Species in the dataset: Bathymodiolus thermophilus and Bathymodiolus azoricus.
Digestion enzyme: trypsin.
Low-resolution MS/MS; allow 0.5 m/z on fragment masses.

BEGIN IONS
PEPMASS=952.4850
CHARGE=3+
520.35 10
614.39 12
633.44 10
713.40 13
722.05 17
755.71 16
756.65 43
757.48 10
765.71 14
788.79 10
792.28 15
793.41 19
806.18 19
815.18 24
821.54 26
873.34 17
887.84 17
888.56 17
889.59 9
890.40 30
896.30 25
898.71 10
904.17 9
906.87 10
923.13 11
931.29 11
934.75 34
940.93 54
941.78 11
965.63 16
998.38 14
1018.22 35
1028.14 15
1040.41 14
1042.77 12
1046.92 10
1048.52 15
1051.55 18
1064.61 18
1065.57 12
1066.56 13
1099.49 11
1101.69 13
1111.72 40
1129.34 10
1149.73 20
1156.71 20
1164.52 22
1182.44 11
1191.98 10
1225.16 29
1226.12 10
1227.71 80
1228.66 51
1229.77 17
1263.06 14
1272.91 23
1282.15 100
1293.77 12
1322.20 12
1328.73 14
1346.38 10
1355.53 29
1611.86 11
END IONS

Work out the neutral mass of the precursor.
Subtract 1.00728 from the m/z and multiply the result by 3: 2854.433 Da.

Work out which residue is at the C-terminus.
K = lysine.

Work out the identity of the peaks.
{"y4": 520.35, "b14^2": 722.05, "b8 or y13-H2O^2": 755.71, "b15-H2O^2": 756.65, "b15^2": 765.71, "b16-H2O^2 or y14-H2O^2": 806.18, "y14^2 or b16^2": 815.18, "y7": 821.54, "b19^2": 1018.22, "b20^2": 1046.92, "y9": 1064.61, "y9 isotope": 1065.57, "y20^2": 1164.52, "b23^2": 1225.16, "y10 or b12": 1227.71, "b24-H2O^2": 1272.91, "b13": 1328.73, "b25-H2O^2": 1346.38, "b25^2": 1355.53}

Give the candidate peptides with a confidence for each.
AVTGSILIKDNDTNSVYNEGDELIFK
ID confidence: 0.99